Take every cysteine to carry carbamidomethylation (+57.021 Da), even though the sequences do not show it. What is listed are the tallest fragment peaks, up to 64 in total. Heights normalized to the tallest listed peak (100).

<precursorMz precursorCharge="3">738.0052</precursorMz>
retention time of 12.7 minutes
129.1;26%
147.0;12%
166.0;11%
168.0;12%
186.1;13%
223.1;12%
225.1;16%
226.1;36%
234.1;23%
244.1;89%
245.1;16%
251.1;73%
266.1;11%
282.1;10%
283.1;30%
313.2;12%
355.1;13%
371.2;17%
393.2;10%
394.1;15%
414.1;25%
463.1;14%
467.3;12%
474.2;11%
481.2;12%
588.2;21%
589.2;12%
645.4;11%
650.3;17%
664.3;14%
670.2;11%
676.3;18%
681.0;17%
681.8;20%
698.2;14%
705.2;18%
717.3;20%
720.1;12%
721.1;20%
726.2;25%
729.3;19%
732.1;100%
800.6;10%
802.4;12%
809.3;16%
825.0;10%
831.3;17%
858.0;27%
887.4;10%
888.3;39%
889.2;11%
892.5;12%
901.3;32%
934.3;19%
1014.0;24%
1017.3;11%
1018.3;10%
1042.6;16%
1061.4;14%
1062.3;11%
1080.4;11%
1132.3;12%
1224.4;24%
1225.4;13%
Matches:
- QGPQSPKLDEDEGNENTEPK (prob. 0.99)
Modifications: none | Error: +0.5 ppm | Intensity explained: 52% | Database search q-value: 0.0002 | Precursor neutral mass: 2210.994 Da | Residues the ladder does not order: K7-E10, T17-E18
Matched peaks:
precursor-H2O 3+	732.1
y2	244.1
y8	888.3
y2-H2O	226.1
y16 2+	901.3
b3	283.1
y15 2+	858.0
y1-H2O	129.1
y18 2+	1014.0
y5	588.2
y6	717.3
y7	831.3
y19 2+	1042.6
y14 2+	809.3
b4-NH3	394.1
y3-H2O	355.1
b2	186.1
y16-H2O 2+	892.5
y1	147.0
y10	1132.3
b2-H2O	168.0
b5-NH3	481.2
b3-NH3	266.1
y4	474.2
b10	1080.4
y9	1017.3
y8 isotope	889.2
b4-H2O	393.2

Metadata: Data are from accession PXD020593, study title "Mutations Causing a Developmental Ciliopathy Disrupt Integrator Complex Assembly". Species listed for the study: Drosophila melanogaster and Homo sapiens. Protein cleavage by trypsin. Spectra were acquired on Orbitrap Fusion. Fragment masses are of low resolution, good to about 0.5 m/z.